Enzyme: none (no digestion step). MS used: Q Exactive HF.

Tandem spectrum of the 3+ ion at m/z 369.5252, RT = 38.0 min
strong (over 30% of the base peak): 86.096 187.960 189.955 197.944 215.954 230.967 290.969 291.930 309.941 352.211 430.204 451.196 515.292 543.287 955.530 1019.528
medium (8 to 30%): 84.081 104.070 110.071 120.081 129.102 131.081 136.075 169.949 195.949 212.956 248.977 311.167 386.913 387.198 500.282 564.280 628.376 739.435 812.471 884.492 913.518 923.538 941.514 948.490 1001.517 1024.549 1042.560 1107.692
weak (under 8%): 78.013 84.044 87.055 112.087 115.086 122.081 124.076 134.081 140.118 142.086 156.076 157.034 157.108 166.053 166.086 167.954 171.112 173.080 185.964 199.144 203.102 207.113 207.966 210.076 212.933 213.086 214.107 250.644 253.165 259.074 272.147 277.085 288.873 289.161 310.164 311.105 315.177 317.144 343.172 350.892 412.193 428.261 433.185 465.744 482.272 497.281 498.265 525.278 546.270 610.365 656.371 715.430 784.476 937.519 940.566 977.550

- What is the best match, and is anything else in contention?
  SARDLLREM(+15.99) (confidence 99%)

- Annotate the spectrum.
  y1	166.05
y3	451.20
y4	564.28
y7	948.49
y8	1019.53
b3	315.18
b4	430.20
b5	543.29
b5 2+	272.15
b6	656.37
b7	812.47
b8	941.51
y2-H2O	277.09
y3-CH4SO	387.20
y3-H2O	433.19
y4-CH4SO	500.28
y4-H2O	546.27
y7-CH4SO	884.49
y7-H2O 2+	465.74
y8-CH4SO	955.53
y8-H2O	1001.52
b4-H2O	412.19
b5-H2O	525.28
a2	131.08
a5	515.29
a6	628.38
a7	784.48
a8	913.52
internal ARD	343.17
E-H2O immonium	84.04
L/I immonium	86.10
R-NH3 immonium	112.09